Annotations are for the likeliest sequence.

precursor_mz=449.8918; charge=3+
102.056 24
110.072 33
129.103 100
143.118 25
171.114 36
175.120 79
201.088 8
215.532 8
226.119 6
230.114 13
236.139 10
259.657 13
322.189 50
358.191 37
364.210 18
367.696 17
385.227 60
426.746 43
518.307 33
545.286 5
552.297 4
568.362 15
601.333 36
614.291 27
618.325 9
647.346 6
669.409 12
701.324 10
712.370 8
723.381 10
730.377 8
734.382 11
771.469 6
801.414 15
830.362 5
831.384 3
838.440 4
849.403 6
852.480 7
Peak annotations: {"imm(E)": 102.056, "y(1)": 175.120, "y(4)^2": 259.657, "y(6)^2": 367.696, "y(4)": 518.307, "b(5)": 614.291, "y(5)": 647.346, "b(6)": 701.324, "y(6)": 734.382, "b(7)": 830.362, "y(7)": 849.403}
Putative peptide: RQDVDSESQKR (99%)
Formula: C52H90N20O22
Explained intensity: 28%
Cleavages seen: 5 of 10
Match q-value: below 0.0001
From protein: Zinc finger CCCH domain-containing protein 13 (Zc3h13, E9Q784)
Neutral mass: 1346.654 Da
Order taken from the database: R1-V4, S8-K10

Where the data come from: Source species: Mus musculus. Recorded for this sample: material: nuclear extract; extract: GFP-trap immunoprecipitate. Proteolytic enzyme: trypsin. Tandem mass spectra were obtained on Q Exactive HF-X by means of HCD fragmentation.